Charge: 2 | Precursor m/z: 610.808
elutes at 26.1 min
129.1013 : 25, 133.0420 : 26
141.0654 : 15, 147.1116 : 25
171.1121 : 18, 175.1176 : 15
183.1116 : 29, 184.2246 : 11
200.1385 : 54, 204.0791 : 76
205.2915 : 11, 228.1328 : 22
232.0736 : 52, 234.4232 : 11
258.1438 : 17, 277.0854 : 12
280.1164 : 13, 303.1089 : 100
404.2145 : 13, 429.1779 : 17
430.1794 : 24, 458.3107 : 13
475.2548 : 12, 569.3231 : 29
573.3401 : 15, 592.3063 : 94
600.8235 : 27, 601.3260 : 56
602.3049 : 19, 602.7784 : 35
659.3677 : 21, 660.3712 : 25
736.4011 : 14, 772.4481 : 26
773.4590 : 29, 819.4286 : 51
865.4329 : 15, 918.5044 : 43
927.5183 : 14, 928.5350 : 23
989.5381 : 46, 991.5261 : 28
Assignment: C(cam)AAVNLPYGGAK (high, 90%)
Modified residues: carbamidomethylation on C1 | Formula: C53H85N15O16S | Calculated monoisotopic mass: 1219.6019 Da | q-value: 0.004 | Observed mass: 1219.601 Da | Order not shown by the fragments: C1-A2, N5-L6, P7-A11
Fragment matches:
m/z 129.1013: y1-H2O
m/z 133.0420: a1
m/z 147.1116: y1
m/z 171.1121: internal-AV
m/z 200.1385: y2-H2O
m/z 204.0791: a2
m/z 228.1328: internal-NL
m/z 232.0736: b2
m/z 258.1438: y3-NH3
m/z 303.1089: b3
m/z 592.3063: y6
m/z 819.4286: y8
m/z 918.5044: y9
m/z 989.5381: y10

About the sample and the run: The proteins had been digested by trypsin. The instrument was Orbitrap Exploris 480, and the fragmentation method was HCD.